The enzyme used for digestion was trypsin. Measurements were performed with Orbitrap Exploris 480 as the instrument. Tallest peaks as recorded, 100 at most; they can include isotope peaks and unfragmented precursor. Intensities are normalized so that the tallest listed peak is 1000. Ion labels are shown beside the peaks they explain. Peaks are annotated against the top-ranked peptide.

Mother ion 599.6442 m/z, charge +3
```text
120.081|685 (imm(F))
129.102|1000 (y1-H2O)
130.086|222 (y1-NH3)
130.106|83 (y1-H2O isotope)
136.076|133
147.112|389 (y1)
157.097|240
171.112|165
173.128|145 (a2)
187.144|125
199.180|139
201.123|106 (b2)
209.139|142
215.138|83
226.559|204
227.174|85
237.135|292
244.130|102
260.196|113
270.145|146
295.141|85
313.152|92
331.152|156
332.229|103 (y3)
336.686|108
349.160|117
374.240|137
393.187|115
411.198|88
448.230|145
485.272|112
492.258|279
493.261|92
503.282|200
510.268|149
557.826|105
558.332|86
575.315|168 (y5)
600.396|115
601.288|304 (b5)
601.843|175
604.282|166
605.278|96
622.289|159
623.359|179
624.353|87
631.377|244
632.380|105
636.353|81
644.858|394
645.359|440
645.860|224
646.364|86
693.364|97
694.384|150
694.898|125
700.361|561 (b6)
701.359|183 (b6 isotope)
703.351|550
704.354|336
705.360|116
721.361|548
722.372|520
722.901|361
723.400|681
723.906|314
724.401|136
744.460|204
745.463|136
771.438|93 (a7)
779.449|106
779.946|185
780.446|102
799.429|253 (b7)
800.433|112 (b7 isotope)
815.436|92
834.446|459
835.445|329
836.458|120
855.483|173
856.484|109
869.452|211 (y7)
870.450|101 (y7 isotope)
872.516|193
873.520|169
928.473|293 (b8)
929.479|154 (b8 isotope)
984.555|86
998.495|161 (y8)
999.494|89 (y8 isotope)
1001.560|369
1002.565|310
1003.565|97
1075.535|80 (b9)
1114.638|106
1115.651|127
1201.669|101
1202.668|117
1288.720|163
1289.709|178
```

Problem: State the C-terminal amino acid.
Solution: K = lysine.

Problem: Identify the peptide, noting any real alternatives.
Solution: SLRDEVVEFFNEKGK (99%)

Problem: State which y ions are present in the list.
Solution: y1, y3, y5, y7 and y8.